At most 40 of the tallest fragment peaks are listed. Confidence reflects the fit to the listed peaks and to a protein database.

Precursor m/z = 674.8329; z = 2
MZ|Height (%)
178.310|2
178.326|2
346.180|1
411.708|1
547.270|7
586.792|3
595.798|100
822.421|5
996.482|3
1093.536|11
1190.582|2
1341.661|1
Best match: SAPPSSPEIHGNR
Confidence in the match: probable, 90%
Molecular formula: C56H89N19O20 | Mass error: -1.4 ppm | Matched intensity: 97% | Backbone bonds with an ion: 5 of 12 | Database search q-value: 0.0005 | Residues the ladder does not order: S1-A2, P7-H10, G11-R13
Assignments:
  346.180 y3
  411.708 y7(2+)
  547.270 y10(2+)
  586.792 y11-H2O(2+)
  595.798 y11(2+)
  822.421 y7
  996.482 y9
  1093.536 y10
  1190.582 y11

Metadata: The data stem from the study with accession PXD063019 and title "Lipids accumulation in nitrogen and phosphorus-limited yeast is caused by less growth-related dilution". The study's record names Yarrowia lipolytica and Rhodotorula toruloides. Conditions of this sample: strain: IFO0880; material: cells; method: label-free data-dependent acquisition, Orbitrap Fusion Lumos. The digestion used trypsin. Ion dissociation was performed by HCD.